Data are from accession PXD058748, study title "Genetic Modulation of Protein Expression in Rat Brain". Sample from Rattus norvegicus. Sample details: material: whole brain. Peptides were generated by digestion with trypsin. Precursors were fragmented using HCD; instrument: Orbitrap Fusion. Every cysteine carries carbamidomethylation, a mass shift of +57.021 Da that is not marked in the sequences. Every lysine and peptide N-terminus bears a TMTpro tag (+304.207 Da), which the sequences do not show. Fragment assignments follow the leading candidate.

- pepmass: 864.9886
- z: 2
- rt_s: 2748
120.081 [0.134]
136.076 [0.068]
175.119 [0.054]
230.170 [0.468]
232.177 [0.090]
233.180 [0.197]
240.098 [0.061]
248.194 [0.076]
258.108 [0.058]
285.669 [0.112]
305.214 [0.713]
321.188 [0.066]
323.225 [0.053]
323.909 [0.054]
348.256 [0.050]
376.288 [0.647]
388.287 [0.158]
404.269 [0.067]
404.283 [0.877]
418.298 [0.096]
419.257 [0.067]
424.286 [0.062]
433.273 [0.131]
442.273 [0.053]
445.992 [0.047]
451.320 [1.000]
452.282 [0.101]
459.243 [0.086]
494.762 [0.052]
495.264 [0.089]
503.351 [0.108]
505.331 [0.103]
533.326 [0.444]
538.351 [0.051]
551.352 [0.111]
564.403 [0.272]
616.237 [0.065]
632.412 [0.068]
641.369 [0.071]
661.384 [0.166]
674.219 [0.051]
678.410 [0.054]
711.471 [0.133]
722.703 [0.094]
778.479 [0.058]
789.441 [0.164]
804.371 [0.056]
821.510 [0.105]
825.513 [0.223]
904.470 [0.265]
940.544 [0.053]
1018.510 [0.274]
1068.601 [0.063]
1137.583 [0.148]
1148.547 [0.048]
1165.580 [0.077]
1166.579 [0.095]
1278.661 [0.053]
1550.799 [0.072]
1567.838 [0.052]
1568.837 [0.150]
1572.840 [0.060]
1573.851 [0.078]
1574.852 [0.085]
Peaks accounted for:
451.320,y1 +K
564.403,y2 +L
711.471,y3 +F
825.513,y4 +N
940.544,y5 +D
1068.601,y6 +Q
404.283,b1 +V
533.326,b2 +E
661.384,b3 +Q
789.441,b4 +Q
904.470,b5 +D
1018.510,b6 +N
1165.580,b7 +F
1278.661,b8 +L
1148.547,b7-NH3
376.288,a1
505.331,a2
1137.583,a7
240.098,int. EQ-H2O
258.108,int. EQ
120.081,immonium F
305.214,intact tag
1166.579,b7 13C
Best hit: VEQQDNFLK
Confidence: 0.99
Lower-ranked matches: -
Mods: only the fixed ones; Chemical formula: C65[13C]14H127N15[15N]4O23; Monoisotopic mass: 1727.9703 Da; Precursor error: -4.4 ppm; Explained intensity: 62%; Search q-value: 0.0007; Protein: mRNA export factor GLE1 (Gle1, Q4KLN4); Species: Rattus norvegicus